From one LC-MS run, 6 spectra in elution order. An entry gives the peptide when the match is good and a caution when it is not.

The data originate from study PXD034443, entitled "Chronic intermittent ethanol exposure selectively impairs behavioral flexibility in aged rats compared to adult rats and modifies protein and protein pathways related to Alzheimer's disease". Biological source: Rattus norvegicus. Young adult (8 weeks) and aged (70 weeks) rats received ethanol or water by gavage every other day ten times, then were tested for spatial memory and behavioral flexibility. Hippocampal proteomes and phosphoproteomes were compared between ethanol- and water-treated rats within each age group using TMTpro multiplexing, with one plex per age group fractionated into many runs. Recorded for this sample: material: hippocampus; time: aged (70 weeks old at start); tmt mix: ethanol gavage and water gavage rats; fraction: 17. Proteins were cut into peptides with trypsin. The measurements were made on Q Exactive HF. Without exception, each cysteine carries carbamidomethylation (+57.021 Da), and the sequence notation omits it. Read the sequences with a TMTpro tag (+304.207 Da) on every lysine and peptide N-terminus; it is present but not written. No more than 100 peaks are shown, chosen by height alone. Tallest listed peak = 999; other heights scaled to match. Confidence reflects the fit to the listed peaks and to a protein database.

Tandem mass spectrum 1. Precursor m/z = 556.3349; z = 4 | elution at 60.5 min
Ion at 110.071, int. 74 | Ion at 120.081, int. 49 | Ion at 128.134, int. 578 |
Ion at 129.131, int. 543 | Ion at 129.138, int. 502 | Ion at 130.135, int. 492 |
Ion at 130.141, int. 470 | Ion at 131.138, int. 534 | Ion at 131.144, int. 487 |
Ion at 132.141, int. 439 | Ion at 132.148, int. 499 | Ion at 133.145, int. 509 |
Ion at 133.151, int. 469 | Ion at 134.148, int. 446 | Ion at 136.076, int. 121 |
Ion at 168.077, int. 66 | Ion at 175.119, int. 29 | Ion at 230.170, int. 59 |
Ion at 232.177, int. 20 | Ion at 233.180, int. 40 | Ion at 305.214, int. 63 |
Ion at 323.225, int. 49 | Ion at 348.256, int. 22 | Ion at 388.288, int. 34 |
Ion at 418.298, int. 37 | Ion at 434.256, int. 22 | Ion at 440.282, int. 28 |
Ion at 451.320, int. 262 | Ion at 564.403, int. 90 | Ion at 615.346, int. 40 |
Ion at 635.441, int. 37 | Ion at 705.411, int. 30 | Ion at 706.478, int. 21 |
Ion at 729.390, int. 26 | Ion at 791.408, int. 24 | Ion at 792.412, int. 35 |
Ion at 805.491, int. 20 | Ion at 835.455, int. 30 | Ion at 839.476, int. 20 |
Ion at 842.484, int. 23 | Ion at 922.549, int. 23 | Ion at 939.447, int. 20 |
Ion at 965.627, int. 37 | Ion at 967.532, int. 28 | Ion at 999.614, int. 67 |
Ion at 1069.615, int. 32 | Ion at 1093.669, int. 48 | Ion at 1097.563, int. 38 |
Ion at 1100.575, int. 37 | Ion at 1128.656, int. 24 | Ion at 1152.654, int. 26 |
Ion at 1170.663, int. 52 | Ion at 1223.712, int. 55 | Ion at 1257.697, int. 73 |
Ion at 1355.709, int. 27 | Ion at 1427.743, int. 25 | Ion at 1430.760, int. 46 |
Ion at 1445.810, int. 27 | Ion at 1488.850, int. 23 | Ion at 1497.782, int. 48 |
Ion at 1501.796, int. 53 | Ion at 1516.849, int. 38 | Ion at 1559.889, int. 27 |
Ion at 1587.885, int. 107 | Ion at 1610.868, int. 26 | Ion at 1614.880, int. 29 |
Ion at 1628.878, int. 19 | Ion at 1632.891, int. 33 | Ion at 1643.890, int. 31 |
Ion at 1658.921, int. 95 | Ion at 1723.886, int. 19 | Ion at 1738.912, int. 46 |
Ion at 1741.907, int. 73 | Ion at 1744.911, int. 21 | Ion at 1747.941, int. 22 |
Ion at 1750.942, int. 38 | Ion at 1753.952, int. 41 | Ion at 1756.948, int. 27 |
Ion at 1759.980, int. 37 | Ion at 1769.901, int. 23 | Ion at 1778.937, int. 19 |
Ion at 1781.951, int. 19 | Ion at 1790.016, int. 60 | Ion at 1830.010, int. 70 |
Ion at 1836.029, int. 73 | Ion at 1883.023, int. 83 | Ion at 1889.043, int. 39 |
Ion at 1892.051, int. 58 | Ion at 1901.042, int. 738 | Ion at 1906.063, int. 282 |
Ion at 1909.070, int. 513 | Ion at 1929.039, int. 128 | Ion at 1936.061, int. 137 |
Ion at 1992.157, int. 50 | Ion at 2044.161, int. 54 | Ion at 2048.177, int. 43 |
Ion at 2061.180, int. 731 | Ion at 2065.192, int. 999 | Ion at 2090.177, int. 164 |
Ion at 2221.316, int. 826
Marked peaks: none
Potential peptides: not identified

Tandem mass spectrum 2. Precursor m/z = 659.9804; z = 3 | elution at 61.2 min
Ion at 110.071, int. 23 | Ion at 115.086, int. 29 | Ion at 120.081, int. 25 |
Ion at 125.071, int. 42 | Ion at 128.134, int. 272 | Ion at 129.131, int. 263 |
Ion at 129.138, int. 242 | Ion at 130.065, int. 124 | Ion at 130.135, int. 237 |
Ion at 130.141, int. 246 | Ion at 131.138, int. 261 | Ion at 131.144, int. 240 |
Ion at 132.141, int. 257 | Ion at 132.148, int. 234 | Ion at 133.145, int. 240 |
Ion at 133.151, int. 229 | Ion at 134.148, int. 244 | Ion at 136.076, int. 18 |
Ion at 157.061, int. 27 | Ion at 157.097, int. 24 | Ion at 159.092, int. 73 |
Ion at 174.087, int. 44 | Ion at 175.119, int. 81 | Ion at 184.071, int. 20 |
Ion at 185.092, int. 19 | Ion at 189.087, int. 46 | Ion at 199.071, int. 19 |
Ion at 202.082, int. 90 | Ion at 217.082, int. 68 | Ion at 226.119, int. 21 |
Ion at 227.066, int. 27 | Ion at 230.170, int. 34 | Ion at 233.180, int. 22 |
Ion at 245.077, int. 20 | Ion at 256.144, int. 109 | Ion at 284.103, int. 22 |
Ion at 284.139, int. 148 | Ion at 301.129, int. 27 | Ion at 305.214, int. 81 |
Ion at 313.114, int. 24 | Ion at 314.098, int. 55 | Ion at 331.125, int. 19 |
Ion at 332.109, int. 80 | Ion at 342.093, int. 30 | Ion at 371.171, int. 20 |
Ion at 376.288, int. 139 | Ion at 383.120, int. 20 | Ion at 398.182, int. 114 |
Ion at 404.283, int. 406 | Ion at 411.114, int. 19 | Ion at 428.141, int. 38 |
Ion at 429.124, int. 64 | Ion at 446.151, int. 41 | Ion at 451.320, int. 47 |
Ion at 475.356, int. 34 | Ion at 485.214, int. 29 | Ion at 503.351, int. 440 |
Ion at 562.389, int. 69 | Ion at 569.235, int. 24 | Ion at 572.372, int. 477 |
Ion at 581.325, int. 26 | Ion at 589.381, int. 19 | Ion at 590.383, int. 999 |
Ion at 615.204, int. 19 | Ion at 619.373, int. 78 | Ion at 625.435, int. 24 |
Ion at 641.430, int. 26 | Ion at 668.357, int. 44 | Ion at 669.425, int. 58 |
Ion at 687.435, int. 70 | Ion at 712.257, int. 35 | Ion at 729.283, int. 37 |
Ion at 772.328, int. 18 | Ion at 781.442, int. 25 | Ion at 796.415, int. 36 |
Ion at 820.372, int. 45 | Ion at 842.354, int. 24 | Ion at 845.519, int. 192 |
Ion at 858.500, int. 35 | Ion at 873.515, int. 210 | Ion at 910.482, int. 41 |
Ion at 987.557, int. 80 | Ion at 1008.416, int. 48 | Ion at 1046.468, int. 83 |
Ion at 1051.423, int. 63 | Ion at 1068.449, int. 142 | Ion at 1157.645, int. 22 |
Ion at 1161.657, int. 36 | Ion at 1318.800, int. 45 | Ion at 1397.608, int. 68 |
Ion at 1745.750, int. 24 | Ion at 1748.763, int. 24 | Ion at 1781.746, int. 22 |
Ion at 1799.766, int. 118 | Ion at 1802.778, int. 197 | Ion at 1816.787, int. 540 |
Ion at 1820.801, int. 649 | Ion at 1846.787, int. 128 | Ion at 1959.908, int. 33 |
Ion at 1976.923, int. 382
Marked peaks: 175.119 -> y(1) +R | 820.372 -> y(7) | 1068.449 -> y(9) +PE[Cation:Na] | 1397.608 -> y(12) +SLE | 581.325 -> b(2) +FE | 668.357 -> b(3) +S | 781.442 -> b(4) +L | 910.482 -> b(5) +E | 1051.423 -> y(9)-NH3 | 120.081 -> imm F | 305.214 -> cleaved tag | 128.134 -> tag reporter | 129.131 -> tag reporter | 129.138 -> tag reporter | 130.135 -> tag reporter | 130.141 -> tag reporter | 131.138 -> tag reporter | 131.144 -> tag reporter | 132.141 -> tag reporter | 132.148 -> tag reporter | 133.145 -> tag reporter | 133.151 -> tag reporter | 134.148 -> tag reporter
Potential peptides:
1. FESLEPEMNNQASR + a sodium ion in place of a proton (+21.982 Da) (site open) (0.40)
2. another sequence or form (0.60)

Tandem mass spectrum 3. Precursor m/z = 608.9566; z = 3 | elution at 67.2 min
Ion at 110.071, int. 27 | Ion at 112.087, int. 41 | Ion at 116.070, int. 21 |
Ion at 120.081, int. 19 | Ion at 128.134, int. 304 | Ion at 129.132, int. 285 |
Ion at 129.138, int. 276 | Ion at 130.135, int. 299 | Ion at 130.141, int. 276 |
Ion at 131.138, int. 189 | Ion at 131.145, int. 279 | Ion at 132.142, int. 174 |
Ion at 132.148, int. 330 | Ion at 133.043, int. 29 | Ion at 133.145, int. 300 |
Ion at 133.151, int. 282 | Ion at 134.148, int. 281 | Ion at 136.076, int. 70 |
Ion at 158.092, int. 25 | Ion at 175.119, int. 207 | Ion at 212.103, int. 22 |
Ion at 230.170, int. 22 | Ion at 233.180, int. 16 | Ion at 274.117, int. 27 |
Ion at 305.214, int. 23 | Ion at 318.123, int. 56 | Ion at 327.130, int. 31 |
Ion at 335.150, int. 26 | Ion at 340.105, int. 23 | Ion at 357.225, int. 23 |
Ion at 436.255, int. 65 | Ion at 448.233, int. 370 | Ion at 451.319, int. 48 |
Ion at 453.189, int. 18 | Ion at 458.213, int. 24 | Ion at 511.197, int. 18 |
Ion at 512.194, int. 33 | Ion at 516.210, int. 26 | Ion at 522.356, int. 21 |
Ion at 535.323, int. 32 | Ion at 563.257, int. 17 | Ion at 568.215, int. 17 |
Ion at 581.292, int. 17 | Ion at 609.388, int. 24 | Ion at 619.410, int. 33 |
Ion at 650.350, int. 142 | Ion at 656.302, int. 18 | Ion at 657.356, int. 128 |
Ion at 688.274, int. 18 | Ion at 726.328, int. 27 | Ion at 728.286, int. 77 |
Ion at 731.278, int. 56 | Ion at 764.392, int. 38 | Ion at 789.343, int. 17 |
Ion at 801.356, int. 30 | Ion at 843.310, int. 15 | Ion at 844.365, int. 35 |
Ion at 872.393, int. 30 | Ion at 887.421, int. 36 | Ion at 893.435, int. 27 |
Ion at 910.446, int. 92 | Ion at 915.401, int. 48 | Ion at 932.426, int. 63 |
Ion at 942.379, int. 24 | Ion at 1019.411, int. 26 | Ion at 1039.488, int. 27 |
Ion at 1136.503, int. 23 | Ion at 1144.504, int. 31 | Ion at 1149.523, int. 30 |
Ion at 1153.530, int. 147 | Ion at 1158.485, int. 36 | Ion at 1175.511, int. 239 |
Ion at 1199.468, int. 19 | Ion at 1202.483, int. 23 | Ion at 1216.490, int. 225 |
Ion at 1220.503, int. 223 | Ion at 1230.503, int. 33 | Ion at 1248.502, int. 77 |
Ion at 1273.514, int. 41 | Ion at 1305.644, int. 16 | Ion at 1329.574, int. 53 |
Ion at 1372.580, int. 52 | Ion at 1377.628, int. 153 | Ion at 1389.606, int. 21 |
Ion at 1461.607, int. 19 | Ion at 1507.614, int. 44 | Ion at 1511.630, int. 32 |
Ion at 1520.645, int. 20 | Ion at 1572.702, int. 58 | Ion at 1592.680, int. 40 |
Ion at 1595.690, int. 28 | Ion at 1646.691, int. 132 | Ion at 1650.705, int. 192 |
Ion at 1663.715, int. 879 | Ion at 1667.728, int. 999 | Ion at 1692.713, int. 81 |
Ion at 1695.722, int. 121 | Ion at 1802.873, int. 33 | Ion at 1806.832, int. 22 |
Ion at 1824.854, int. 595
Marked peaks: 175.119 -> y(1) +R | 335.150 -> y(2) +C | 448.233 -> y(3) +I | 563.257 -> y(4) +D | 726.328 -> y(5) +Y | 910.446 -> y(7) +AI | 1175.511 -> y(9) +NE[Cation:Na] | 1389.606 -> y(11) +VD | 436.255 -> b(1) +M | 535.323 -> b(2) +V | 650.350 -> b(3) +D | 764.392 -> b(4) +N | 1377.628 -> b(9) | 158.092 -> y(1)-NH3 | 318.123 -> y(2)-NH3 | 1158.485 -> y(9)-NH3 | 1273.514 -> y(10)-NH3 | 1372.580 -> y(11)-NH3 | 1824.854 -> precursor | 112.087 -> imm R-NH3 | 133.043 -> imm C(cam) | 136.076 -> imm Y | 305.214 -> cleaved tag | 128.134 -> tag reporter | 129.132 -> tag reporter | 129.138 -> tag reporter | 130.135 -> tag reporter | 130.141 -> tag reporter | 131.138 -> tag reporter | 131.145 -> tag reporter | 132.142 -> tag reporter | 132.148 -> tag reporter | 133.145 -> tag reporter | 133.151 -> tag reporter | 134.148 -> tag reporter
Potential peptides:
1. MVDNEAIYDICR + a sodium ion in place of a proton (+21.982 Da) (site open) (0.90)

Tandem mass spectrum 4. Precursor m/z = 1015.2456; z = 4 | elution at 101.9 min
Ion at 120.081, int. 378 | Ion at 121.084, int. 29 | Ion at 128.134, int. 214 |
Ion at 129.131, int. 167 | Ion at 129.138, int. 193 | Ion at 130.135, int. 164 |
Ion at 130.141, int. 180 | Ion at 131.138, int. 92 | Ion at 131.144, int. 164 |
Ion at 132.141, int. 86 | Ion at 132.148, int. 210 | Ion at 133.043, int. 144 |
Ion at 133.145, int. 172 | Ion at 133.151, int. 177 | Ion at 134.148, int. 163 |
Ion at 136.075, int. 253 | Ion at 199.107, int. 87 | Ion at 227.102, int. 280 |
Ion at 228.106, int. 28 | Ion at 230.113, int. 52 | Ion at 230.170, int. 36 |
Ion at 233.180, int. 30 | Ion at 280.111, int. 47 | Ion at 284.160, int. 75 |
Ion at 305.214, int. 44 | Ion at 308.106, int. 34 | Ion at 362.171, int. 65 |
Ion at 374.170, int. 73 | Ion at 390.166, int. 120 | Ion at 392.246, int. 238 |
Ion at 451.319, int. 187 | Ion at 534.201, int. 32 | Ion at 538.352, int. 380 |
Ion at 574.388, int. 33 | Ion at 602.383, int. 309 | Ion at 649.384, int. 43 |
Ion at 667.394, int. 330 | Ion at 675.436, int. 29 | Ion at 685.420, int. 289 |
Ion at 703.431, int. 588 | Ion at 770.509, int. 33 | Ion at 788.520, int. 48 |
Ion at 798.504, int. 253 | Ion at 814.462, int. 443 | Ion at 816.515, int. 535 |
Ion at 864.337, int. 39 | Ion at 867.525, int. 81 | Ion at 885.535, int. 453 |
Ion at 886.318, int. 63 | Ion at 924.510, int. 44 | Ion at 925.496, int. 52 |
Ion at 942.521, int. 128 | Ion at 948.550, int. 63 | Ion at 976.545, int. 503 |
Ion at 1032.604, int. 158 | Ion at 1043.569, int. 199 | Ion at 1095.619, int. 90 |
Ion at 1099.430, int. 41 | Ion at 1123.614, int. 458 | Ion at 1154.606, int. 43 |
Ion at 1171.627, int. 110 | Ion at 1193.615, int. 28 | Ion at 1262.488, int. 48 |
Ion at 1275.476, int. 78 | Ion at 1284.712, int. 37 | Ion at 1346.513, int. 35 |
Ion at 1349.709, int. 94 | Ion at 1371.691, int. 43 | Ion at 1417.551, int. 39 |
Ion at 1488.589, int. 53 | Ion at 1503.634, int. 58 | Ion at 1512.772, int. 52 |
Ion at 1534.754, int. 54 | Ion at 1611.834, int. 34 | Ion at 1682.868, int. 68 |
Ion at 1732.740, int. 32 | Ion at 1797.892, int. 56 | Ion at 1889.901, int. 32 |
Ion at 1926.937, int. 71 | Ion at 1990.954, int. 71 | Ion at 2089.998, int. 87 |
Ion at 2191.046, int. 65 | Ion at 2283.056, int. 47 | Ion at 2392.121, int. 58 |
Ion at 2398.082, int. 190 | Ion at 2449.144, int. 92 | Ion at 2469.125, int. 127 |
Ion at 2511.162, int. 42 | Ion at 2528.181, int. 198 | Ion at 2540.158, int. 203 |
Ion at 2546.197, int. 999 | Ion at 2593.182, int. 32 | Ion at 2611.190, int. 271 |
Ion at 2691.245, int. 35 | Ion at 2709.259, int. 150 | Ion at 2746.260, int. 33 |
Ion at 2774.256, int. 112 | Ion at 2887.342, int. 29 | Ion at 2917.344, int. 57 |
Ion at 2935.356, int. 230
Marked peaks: 451.319 -> y(1) +K | 538.352 -> y(2) +S | 667.394 -> y(3) +E | 814.462 -> y(4) +F | 942.521 -> y(5) +Q | 1043.569 -> y(6) +T | 1171.627 -> y(7) +Q | 1284.712 -> y(8) +I | 1797.892 -> y(13) | 1926.937 -> y(14) +E | 2089.998 -> y(15) +Y | 2191.046 -> y(16) +T | 2392.121 -> y(18) +SN | 2449.144 -> y(19) +G | 2546.197 -> y(20) +P | 2709.259 -> y(21) +Y | 2935.356 -> y(23) +PE | 392.246 -> b(1) +S | 602.383 -> b(3) +PL | 703.431 -> b(4) +T | 816.515 -> b(5) +I | 976.545 -> b(6) +C | 1123.614 -> b(7) +F | 1349.709 -> b(9) +PE | 1512.772 -> b(10) +Y | 2398.082 -> b(18) | 2469.125 -> b(19) +A | 2540.158 -> b(20) +A | 2611.190 -> b(21) +A | 2774.256 -> b(22) +Y | 2887.342 -> b(23) +I | 649.384 -> y(3)-H2O | 924.510 -> y(5)-H2O | 925.496 -> y(5)-NH3 | 1154.606 -> y(7)-NH3 | 2528.181 -> y(20)-H2O | 2691.245 -> y(21)-H2O | 2917.344 -> y(23)-H2O | 685.420 -> b(4)-H2O | 798.504 -> b(5)-H2O | 2593.182 -> b(21)-H2O | 574.388 -> a(3) | 675.436 -> a(4) | 788.520 -> a(5) | 948.550 -> a(6) | 1095.619 -> a(7) | 2746.260 -> a(22) | 199.107 -> internal PE-CO | 227.102 -> internal PE | 230.113 -> internal QT | 280.111 -> internal CF-CO | 308.106 -> internal CF | 374.170 -> internal FPE | 390.166 -> internal PEY | 534.201 -> internal CFPE | 120.081 -> imm F | 133.043 -> imm C(cam) | 136.075 -> imm Y | 305.214 -> cleaved tag | 128.134 -> tag reporter | 129.131 -> tag reporter | 129.138 -> tag reporter | 130.135 -> tag reporter | 130.141 -> tag reporter | 131.138 -> tag reporter | 131.144 -> tag reporter | 132.141 -> tag reporter | 132.148 -> tag reporter | 133.145 -> tag reporter | 133.151 -> tag reporter | 134.148 -> tag reporter | 121.084 -> imm F iso1 | 228.106 -> internal PE iso1
Potential peptides:
1. SPLTICFPEYPGSNTYEDAAAYIQTQFESK with a sodium ion in place of a proton (+21.982 Da) (unlocalised) (0.90)
Protein match: Guanine nucleotide-binding protein G(o) subunit alpha (Gnao1, P59215)

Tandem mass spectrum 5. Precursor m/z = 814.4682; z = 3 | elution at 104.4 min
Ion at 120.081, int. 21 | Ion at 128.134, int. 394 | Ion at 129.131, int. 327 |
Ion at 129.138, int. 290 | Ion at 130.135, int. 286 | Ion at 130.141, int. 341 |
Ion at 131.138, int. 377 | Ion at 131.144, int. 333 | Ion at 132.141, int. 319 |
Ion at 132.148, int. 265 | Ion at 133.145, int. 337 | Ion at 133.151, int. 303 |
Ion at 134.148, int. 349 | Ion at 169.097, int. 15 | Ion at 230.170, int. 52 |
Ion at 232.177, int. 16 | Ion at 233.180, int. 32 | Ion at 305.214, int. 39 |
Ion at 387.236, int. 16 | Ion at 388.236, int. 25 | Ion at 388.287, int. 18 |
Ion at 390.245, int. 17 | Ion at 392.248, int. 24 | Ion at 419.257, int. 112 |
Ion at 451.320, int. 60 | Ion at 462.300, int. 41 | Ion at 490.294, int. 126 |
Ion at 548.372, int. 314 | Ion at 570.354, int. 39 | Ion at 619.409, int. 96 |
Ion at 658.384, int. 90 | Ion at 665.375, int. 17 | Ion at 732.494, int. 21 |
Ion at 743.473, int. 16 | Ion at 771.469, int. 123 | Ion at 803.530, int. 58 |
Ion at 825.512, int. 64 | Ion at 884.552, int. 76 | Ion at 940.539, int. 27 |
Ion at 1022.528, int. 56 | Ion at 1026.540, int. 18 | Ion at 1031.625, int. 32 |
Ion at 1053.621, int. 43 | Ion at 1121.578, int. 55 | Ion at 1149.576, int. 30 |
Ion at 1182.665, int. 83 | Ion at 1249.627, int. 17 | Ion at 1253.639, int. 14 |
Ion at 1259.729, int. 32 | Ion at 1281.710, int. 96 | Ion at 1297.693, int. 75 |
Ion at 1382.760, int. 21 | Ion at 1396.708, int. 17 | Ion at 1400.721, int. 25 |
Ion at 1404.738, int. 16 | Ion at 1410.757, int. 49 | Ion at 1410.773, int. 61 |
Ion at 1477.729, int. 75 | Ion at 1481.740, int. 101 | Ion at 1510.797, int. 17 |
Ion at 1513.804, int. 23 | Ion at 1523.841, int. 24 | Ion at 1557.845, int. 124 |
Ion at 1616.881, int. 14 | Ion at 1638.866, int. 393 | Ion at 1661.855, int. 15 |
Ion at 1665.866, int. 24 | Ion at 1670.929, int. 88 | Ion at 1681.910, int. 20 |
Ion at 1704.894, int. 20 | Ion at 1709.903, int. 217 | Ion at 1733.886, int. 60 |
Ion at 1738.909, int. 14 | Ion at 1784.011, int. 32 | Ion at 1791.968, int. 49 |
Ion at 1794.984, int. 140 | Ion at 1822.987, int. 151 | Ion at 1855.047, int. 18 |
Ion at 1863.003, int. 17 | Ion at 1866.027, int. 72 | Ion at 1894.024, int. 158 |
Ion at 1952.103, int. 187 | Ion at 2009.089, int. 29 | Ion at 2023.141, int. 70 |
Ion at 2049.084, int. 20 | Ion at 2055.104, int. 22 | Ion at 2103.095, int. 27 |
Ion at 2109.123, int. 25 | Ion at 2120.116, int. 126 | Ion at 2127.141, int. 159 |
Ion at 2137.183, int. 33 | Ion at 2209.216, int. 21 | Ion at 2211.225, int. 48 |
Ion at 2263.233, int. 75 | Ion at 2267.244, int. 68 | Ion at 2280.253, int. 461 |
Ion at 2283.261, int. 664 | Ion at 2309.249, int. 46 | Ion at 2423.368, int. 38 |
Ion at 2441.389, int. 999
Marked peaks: 451.320 -> y(1) +K | 548.372 -> y(2) +P | 619.409 -> y(3) +A | 732.494 -> y(4) +I | 803.530 -> y(5) +A | 1182.665 -> y(8) +E[Cation:Na]LD | 1297.693 -> y(9) +D | 1410.773 -> y(10) +I | 1557.845 -> y(11) +F | 1670.929 -> y(12) +I | 1784.011 -> y(13) +I | 1855.047 -> y(14) +A | 1952.103 -> y(15) +P | 2023.141 -> y(16) +A | 419.257 -> b(1) +N | 490.294 -> b(2) +A | 658.384 -> b(4) +PA | 771.469 -> b(5) +I | 884.552 -> b(6) +I | 1031.625 -> b(7) +F | 1259.729 -> b(9) +ID | 1410.757 -> b(10) +E[Cation:Na] | 1523.841 -> b(11) +L | 1638.866 -> b(12) +D | 1709.903 -> b(13) +A | 1822.987 -> b(14) +I | 1894.024 -> b(15) +A | 462.300 -> a(2) | 743.473 -> a(5) | 1382.760 -> a(10) | 1681.910 -> a(13) | 1794.984 -> a(14) | 1866.027 -> a(15) | 2441.389 -> precursor | 120.081 -> imm F | 305.214 -> cleaved tag | 128.134 -> tag reporter | 129.131 -> tag reporter | 129.138 -> tag reporter | 130.135 -> tag reporter | 130.141 -> tag reporter | 131.138 -> tag reporter | 131.144 -> tag reporter | 132.141 -> tag reporter | 132.148 -> tag reporter | 133.145 -> tag reporter | 133.151 -> tag reporter | 134.148 -> tag reporter
Potential peptides:
1. NAPAIIFIDELDAIAPK with a sodium ion in place of a proton (+21.982 Da) (unlocalised) (0.90)
Protein match: Transitional endoplasmic reticulum ATPase (Vcp, P46462)

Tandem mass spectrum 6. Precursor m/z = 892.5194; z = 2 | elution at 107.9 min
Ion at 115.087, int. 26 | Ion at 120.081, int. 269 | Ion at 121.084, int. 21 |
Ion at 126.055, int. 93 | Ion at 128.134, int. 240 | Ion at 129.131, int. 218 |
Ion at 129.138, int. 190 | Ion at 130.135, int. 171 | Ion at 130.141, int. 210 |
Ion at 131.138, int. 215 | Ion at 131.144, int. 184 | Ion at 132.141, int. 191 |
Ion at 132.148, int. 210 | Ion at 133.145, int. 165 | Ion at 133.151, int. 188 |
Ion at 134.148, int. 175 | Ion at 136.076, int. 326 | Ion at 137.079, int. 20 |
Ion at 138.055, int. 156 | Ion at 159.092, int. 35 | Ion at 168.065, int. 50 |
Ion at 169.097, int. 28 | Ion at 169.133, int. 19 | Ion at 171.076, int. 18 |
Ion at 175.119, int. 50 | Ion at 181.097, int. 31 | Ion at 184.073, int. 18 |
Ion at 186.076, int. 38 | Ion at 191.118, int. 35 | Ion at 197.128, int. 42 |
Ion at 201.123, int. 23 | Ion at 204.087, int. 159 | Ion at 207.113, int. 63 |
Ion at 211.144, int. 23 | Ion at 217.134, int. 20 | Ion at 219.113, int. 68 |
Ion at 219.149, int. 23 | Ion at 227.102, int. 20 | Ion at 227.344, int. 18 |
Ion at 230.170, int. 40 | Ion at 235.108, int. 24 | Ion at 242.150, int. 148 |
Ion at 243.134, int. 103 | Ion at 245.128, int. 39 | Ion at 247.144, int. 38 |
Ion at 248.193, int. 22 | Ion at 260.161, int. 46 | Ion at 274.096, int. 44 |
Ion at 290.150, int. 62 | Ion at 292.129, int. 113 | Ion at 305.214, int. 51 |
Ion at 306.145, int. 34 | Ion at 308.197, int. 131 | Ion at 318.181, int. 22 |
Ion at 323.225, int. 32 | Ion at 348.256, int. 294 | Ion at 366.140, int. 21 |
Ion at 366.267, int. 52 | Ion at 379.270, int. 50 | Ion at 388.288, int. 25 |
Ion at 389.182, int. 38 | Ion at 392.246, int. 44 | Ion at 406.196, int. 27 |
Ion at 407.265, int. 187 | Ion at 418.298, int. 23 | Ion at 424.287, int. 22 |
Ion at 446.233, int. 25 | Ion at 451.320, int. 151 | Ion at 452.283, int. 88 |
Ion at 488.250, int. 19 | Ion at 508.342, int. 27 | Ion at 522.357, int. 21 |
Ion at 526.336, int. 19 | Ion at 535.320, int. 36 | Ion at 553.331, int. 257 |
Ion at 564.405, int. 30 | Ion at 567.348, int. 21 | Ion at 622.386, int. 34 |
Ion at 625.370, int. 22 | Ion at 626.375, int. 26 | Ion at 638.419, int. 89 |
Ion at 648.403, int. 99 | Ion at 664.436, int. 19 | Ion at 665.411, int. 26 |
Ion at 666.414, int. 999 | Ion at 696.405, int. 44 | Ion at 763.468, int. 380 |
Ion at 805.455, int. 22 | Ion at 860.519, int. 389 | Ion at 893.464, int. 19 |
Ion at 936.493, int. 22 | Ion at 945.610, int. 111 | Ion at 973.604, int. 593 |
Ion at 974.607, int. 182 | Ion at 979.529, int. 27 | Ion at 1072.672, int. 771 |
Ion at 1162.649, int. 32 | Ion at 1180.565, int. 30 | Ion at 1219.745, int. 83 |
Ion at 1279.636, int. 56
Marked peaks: 260.161 -> y(2) +QL | 452.283 -> b(1) +F | 553.331 -> b(2) +T | 666.414 -> b(3) +L | 763.468 -> b(4) +P | 860.519 -> b(5) +P | 973.604 -> b(6) +L | 1072.672 -> b(7) +V | 1219.745 -> b(8) +F | 242.150 -> y(2)-H2O | 243.134 -> y(2)-NH3 | 406.196 -> y(3)-NH3 | 535.320 -> b(2)-H2O | 648.403 -> b(3)-H2O | 424.287 -> a(1) | 638.419 -> a(3) | 945.610 -> a(6) | 191.118 -> internal FA-CO | 207.113 -> internal AY-CO | 211.144 -> internal LP | 219.113 -> internal FA | 219.149 -> internal VF-CO | 235.108 -> internal AY | 247.144 -> internal VF | 290.150 -> internal FAA | 292.129 -> internal YQ | 306.145 -> internal AAY | 308.197 -> internal LPP | 318.181 -> internal VFA | 407.265 -> internal PPLV | 625.370 -> internal PPLVFA | 120.081 -> imm F | 136.076 -> imm Y | 305.214 -> cleaved tag | 128.134 -> tag reporter | 129.131 -> tag reporter | 129.138 -> tag reporter | 130.135 -> tag reporter | 130.141 -> tag reporter | 131.138 -> tag reporter | 131.144 -> tag reporter | 132.141 -> tag reporter | 132.148 -> tag reporter | 133.145 -> tag reporter | 133.151 -> tag reporter | 134.148 -> tag reporter | 121.084 -> imm F iso1 | 137.079 -> imm Y iso1 | 974.607 -> b(6) iso1
Potential peptides:
1. FTLPPLVFAAYQL (0.99)
Calculated monoisotopic mass: 1783.0245 Da | Explained intensity: 79% | Cleavages seen: 9 of 12 | Protein match: Vacuolar protein sorting-associated protein 35 (Vps35, A0A8I6AI89) | Stretches of unproven order: A9-Y11, Q12-L13